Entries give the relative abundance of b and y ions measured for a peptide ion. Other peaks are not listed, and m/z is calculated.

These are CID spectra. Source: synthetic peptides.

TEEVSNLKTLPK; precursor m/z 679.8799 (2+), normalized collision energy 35
231.10	17	b2
244.17	28	y2
357.25	12	y3
360.14	30	b3
407.26	2	y7++
450.78	4	y8++
458.30	30	y4
459.21	19	b4
500.31	6	y9++
501.76	5	b9++
546.24	8	b5
558.30	8	b10++
564.83	23	y10++
586.39	3	y5
606.83	6	b11++
629.36	7	y11++
660.28	4	b6
699.48	1	y6
773.37	1	b7
813.52	27	y7
900.55	100	y8
901.46	45	b8
999.62	32	y9
1002.51	12	b9
1115.59	41	b10
1128.66	21	y10
1212.65	5	b11

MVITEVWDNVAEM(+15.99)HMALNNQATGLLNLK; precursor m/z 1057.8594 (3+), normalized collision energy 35
344.20	5	b3
374.24	3	y3
415.26	2	y8++
445.25	3	b4
487.32	5	y4
536.31	2	y10++
574.29	8	b5
593.33	2	y11++
600.41	5	y5
649.88	4	y12++
657.43	8	y6
673.36	6	b6
685.39	3	y13++
750.91	3	y14++
758.48	14	y7
819.44	4	y15++
829.51	17	y8
836.38	6	b14++
859.44	10	b7
892.96	31	y16++
901.90	6	b15++
937.42	14	b16++
957.57	37	y9
974.47	11	b8
993.00	19	y18++
993.96	29	b17++
1042.54	14	y19++
1071.62	8	y10
1088.51	6	b9
1099.56	24	y20++
1108.00	6	b19++
1157.07	42	y21++
1172.03	13	b20++
1185.66	14	y11
1187.58	17	b10
1207.55	10	b21++
1250.11	100	y22++
1258.07	5	b22++
1258.61	11	b11
1286.59	6	b23++
1298.74	13	y12
1299.64	28	y23++
1343.13	7	b24++
1364.17	18	y24++
1369.78	8	y13
1387.66	5	b12
1399.67	13	b25++
1414.69	57	y25++
1456.69	7	b26++
1471.23	21	y26++
1500.82	9	y14
1513.23	11	b27++
1520.77	3	y27++
1534.69	2	b13
1637.88	1	y15
1671.75	3	b14

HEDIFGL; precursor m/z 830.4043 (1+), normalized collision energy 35
267.11	9	b2
336.19	5	y3
382.14	31	b3
449.28	2	y4
495.22	61	b4
564.30	2	y5
642.29	100	b5
693.35	3	y6
699.31	49	b6

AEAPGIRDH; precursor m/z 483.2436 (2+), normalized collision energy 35
156.08	4	y1
201.09	18	b2
272.12	13	b3
347.69	68	y6++
348.20	3	b7++
369.18	3	b4
383.20	100	y7++
405.71	11	b8++
426.20	5	b5
427.20	8	y3
447.73	3	y8++
539.28	5	b6
540.29	4	y4
597.31	8	y5
694.36	56	y6
695.38	14	b7
765.40	11	y7
810.41	6	b8

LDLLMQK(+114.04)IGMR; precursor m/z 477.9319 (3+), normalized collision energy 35
175.12	3	y1
229.12	14	b2
306.16	4	y2
342.20	11	b3
359.71	13	y5++
363.18	39	y3
423.73	8	y6++
455.29	10	b4
489.25	23	y7++
535.31	4	b8++
545.80	22	y8++
563.82	2	b9++
586.33	9	b5
602.34	100	y9++
659.85	37	y10++
714.39	5	b6
718.40	4	y5
846.46	1	y6
956.52	3	b7

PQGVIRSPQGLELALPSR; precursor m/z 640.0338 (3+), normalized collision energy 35
226.12	8	b2
283.14	2	b3
359.20	11	y3
382.21	4	b4
472.29	12	y4
482.27	4	b9++
495.29	1	b5
510.78	4	b10++
543.32	18	y5
567.32	8	b11++
590.84	2	y11++
631.85	13	b12++
634.35	5	y12++
651.39	2	b6
656.41	13	y6
688.39	11	b13++
712.40	5	y13++
723.91	12	b14++
738.43	2	b7
768.95	22	y14++
780.45	5	b15++
785.45	10	y7
818.48	4	y15++
846.99	100	y16++
911.02	13	y17++
955.56	3	y9
963.54	1	b9

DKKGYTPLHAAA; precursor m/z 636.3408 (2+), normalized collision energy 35
244.13	11	b2
340.69	1	y7++
369.19	5	y4
372.22	6	b3
395.71	1	b7++
422.22	4	y8++
429.25	6	b4
452.25	2	b8++
482.27	5	y5
514.78	29	y10++
520.78	32	b9++
556.30	83	b10++
578.83	72	y11++
579.32	85	y6
591.82	81	b11++
592.31	100	b5
680.37	19	y7
693.36	22	b6
790.41	15	b7
843.44	11	y8
900.46	25	y9
903.49	9	b8
1028.55	16	y10
1040.55	8	b9

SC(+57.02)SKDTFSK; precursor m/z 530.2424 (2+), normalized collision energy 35
234.14	14	y2
248.07	22	b2
335.10	8	b3
363.20	4	y6++
381.21	12	y3
406.71	4	y7++
413.67	2	b7++
457.19	4	b8++
463.20	8	b4
482.26	68	y4
486.73	30	y8++
578.22	48	b5
597.29	28	y5
679.27	4	b6
725.38	20	y6
812.41	100	y7
826.34	18	b7
913.37	18	b8

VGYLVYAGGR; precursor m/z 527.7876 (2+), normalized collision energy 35
175.12	2	y1
232.14	5	y2
289.16	31	y3
320.16	28	b3
360.20	34	y4
433.24	69	b4
449.74	23	y8++
523.26	86	y5
532.31	3	b5
622.33	100	y6
695.38	22	b6
735.41	35	y7
766.41	23	b7
823.43	4	b8
880.46	2	b9
898.48	8	y8
955.50	6	y9

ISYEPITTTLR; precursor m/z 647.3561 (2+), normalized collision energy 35
201.12	1	b2
364.19	2	b3
389.25	2	y3
401.25	12	y7++
465.77	8	y8++
490.30	4	y4
493.23	24	b4
547.30	12	y9++
590.28	2	b5
591.35	9	y5
703.37	2	b6
704.43	3	y6
801.48	100	y7
804.41	2	b7
930.53	14	y8
1093.59	13	y9
1180.62	4	y10

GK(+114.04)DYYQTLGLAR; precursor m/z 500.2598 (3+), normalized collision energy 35
175.12	7	y1
246.16	4	y2
265.18	5	y5++
300.17	6	b2
315.70	3	y6++
359.24	8	y3
371.16	5	b5++
379.73	5	y7++
415.19	3	b3
416.26	100	y4
435.19	23	b6++
461.26	2	y8++
485.72	20	b7++
529.35	20	y5
542.26	61	b8++
542.79	38	y9++
570.77	11	b9++
578.26	8	b4
600.31	5	y10++
627.31	7	b10++
630.39	18	y6
662.83	3	b11++
741.32	6	b5
758.45	8	y7
869.38	4	b6
970.43	3	b7

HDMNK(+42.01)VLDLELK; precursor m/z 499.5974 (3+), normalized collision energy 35
147.11	2	y1
249.59	3	b4++
251.67	2	y4++
253.09	3	b2
260.20	6	y2
334.64	68	b5++
365.72	25	y6++
384.13	97	b3
389.24	4	y3
415.26	8	y7++
440.72	24	b7++
554.78	6	b9++
617.35	28	y5
619.30	12	b10++
622.85	2	y10++
668.28	32	b5
675.84	8	b11++
680.36	3	y11++
730.43	100	y6
767.35	19	b6
829.50	14	y7
995.46	1	b8